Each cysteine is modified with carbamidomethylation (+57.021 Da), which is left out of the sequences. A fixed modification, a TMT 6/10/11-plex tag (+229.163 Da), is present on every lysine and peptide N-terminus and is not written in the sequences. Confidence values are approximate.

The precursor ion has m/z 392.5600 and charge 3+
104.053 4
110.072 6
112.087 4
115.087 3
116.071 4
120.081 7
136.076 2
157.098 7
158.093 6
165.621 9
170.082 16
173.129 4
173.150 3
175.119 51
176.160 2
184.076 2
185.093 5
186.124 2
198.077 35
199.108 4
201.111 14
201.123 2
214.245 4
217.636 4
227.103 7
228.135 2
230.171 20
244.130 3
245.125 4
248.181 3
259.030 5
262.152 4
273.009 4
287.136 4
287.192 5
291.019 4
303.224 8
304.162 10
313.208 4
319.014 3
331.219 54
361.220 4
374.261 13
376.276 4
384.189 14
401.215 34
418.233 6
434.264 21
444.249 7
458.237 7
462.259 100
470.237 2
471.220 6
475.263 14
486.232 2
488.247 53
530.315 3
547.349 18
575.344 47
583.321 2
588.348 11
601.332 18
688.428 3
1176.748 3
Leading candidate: TMIISPER
Conf.: confident, 99%
Elemental formula: C48[13C]4H91N12[15N]O15S; Calculated mass: 1174.6583 Da; Bonds covered: 7 of 7; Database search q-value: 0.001; Protein: Splicing factor 3B subunit 1 (SF3B1, O75533); Organism: Homo sapiens; Neutral mass: 1174.658 Da
Peaks accounted for: 104.053 imm(M), 112.087 imm(R-NH3), 157.098 int(SP-CO), 158.093 y(1)-NH3, 173.129 int(IS-CO), 175.119 y(1), 185.093 int(SP), 199.108 int(PE-CO), 201.111 y(3) 2+, 201.123 int(IS), 227.103 int(PE), 230.171 whole tag, 287.136 y(2)-NH3, 303.224 a(1), 304.162 y(2), 331.219 b(1), 384.189 y(3)-NH3, 401.215 y(3), 434.264 a(2), 444.249 b(2)-H2O, 462.259 b(2), 470.237 y(4)-H2O, 471.220 y(4)-NH3, 488.247 y(4), 547.349 a(3), 575.344 b(3), 583.321 y(5)-H2O, 601.332 y(5), 688.428 b(4)

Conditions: The sample originates from Homo sapiens. Recorded for this sample: strain: iPSC line with NKX2-1 GFP and SFTPC tdTomato reporters; material: iPSC-derived alveolar epithelial type 2 cells; genotype: doxycycline-inducible KRAS G12D in AAVS1; extract: whole proteome; tmt mix: doxycycline vs vehicle. The digesting enzyme was trypsin. For these measurements the instrument was Q Exactive HF-X. Fragment peaks have been charge-reduced to 1+ wherever their charge could be determined.